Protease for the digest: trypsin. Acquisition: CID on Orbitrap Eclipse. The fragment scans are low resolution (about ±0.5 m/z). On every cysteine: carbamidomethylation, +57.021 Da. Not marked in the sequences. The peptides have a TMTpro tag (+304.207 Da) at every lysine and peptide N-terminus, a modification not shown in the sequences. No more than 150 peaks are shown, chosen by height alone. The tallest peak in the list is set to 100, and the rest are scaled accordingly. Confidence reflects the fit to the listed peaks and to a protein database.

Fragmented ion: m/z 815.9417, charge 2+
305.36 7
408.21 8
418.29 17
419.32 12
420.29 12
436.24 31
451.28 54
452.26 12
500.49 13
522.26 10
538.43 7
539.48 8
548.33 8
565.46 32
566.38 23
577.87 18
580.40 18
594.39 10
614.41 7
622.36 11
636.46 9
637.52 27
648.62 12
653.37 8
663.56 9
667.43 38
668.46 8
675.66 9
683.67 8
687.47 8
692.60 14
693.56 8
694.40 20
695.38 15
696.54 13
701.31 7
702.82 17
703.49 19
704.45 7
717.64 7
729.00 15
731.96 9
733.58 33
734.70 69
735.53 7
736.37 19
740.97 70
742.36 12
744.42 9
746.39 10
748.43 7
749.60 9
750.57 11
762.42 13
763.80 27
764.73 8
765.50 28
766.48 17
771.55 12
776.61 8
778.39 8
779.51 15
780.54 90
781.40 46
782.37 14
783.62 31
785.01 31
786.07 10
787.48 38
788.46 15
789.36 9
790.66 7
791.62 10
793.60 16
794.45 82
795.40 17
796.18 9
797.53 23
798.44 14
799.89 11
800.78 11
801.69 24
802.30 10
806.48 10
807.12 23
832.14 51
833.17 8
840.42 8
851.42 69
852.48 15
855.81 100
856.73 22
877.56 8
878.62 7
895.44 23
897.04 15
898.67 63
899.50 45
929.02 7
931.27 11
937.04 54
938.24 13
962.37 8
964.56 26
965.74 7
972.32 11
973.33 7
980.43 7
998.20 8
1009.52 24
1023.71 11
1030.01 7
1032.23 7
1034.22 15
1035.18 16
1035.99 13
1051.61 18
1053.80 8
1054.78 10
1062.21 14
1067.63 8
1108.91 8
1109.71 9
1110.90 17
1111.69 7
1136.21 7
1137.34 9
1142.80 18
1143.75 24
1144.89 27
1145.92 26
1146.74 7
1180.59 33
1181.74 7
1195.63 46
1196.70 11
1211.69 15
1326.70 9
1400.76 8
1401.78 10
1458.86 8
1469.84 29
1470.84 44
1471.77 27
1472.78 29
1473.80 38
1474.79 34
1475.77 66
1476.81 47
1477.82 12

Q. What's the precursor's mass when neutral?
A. A neutral mass of 1629.869 Da follows from (m/z − 1.00728) × 2.

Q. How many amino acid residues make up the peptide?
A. 8 amino acid residues.

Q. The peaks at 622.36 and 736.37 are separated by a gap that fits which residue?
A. It works out to 114.01, which fits asparagine (N) (residue mass 114.04).

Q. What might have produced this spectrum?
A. MWNDLSEK
How sure: very high, 99%

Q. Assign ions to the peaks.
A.
ion	m/z
a1	408.21
b1	436.24
y1	451.28
y1 13C	452.26
y2	580.40
a2	594.39
b2	622.36
y3	667.43
y3 13C	668.46
b3	736.37
y4	780.54
y4 13C	781.40
p-H2O²⁺	807.12
b4	851.42
b4 13C	852.48
y5-H2O	877.56
y5	895.44
b5	964.56
b5 13C	965.74
y6	1009.52
b6	1051.61
b7	1180.59
b7 13C	1181.74
y7	1195.63
y7 13C	1196.70